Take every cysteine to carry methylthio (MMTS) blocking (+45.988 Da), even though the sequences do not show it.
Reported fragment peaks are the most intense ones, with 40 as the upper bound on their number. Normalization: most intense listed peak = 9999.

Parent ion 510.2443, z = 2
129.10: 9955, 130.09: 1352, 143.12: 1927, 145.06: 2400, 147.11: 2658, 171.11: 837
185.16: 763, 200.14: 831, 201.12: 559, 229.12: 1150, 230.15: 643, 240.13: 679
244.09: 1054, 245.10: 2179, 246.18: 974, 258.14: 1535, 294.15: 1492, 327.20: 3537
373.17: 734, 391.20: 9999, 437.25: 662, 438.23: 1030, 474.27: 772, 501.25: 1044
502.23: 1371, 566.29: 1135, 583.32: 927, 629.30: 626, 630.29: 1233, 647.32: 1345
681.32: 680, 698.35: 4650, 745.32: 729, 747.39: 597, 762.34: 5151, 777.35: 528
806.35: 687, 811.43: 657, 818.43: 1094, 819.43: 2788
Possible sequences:
  SGLDQQPM(ox)K, probability 99%
Modified residues: oxidation on M8; Calculated monoisotopic mass: 1018.4753 Da; Mass error: -1.3 ppm; Matched intensity: 82%; Bond coverage: 6 of 8; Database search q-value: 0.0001; Neutral mass: 1018.474 Da; Residues whose order the peaks leave open: S1-G2
Interpreted peaks:
y1	147.11
y2	294.15
y3	391.20
y5	647.32
y6	762.34
b2	145.06
b3	258.14
b4	373.17
y1-H2O	129.10
y1-NH3	130.09
y3-CH4SO	327.20
y4-H2O	501.25
y4-NH3	502.23
y5-CH4SO	583.32
y5-NH3	630.29
y6-CH4SO	698.35
y6-NH3	745.32
y7-CH4SO	811.43
b3-H2O	240.13
a3	230.15
GL-CO internal	143.12
GL internal	171.11
LD-CO internal	201.12
LD internal	229.12
DQ internal	244.09
PM(ox) internal	245.10

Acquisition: The sample was taken from Marchantia polymorpha. Cleaved with trypsin. Spectra were recorded on Orbitrap Exploris 480 using HCD fragmentation.